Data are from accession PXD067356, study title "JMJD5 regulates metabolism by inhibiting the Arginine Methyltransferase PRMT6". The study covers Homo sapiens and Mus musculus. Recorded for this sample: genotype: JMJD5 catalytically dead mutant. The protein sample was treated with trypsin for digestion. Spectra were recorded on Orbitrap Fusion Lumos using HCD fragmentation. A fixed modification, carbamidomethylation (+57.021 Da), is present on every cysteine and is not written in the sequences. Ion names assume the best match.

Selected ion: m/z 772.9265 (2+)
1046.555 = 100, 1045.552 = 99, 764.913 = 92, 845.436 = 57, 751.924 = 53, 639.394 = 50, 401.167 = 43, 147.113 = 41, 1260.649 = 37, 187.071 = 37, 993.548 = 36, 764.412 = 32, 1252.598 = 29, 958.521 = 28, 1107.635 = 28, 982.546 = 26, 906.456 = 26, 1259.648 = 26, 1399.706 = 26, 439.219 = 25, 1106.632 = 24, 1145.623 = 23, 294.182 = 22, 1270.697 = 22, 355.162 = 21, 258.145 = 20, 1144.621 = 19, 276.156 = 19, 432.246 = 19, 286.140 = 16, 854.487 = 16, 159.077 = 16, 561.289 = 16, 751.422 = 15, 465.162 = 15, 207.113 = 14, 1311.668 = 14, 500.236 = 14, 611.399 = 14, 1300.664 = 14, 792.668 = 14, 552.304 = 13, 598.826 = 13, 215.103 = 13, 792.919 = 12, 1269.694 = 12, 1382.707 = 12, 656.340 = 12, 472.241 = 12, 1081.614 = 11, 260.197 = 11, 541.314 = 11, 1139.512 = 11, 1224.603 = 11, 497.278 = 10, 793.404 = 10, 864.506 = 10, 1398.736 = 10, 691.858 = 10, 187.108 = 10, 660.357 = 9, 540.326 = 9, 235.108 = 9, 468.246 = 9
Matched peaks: y1+ +K = 147.113, y2+ +E = 276.156, y3+ +Y = 439.219, y4+ +L = 552.304, y7+ +PQE = 906.456, b4+ = 540.326, b5+ +V = 639.394, b7+ +PQ = 864.506, b8+ +E = 993.548, b8++ = 497.278, b9+ +L = 1106.632, b10+ +Y = 1269.694, b11+ +E = 1398.736, y2-H2O+ = 258.145, a5+ = 611.399, parent-NH3++ = 764.412, internal PQE = 355.162, internal PQEL = 468.246, b9+ isotope = 1107.635
Best candidate: (+43.01)-RILNVPQELYEK (50%)